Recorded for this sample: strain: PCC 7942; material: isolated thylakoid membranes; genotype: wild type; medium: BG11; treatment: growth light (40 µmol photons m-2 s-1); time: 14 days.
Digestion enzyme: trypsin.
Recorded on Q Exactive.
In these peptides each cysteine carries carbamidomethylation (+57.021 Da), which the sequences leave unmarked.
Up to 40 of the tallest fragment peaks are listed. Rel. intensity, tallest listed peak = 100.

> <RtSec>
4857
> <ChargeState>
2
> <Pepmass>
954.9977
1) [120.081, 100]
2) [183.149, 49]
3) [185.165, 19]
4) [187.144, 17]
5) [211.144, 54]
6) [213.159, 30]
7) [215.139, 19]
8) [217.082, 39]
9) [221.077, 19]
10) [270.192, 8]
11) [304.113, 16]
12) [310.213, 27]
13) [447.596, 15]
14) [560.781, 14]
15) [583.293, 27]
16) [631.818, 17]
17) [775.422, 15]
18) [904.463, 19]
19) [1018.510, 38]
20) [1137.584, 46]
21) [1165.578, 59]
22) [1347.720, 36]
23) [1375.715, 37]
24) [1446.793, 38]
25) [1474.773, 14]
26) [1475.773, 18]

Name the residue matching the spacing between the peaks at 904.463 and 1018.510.
The interval measures 114.047 and matches asparagine (N), residue mass 114.043.

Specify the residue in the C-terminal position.
Serine, written S.

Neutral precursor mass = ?
The neutral mass is 1907.981 Da, from (m/z − 1.00728) × 2.

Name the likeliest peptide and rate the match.
1. RLPNFFENFPIVLTDS: almost certain, 99%

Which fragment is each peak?
* 120.081 = imm(F)
* 1165.578 = b9
* 211.144 = int. LP
* 183.149 = int. LP-CO
* 1137.584 = a9
* 217.082 = int. TD
* 1018.510 = b8
* 1446.793 = a12
* 1375.715 = b11
* 1347.720 = a11
* 213.159 = int. IV
* 310.213 = int. PIV
* 583.293 = b9^2
* 215.139 = int. LT
* 185.165 = int. IV-CO
* 221.077 = y2
* 904.463 = b7
* 1475.773 = b12 13C
* 187.144 = int. LT-CO
* 631.818 = b10^2
* 304.113 = y3-H2O
* 775.422 = b6
* 1474.773 = b12
* 270.192 = b2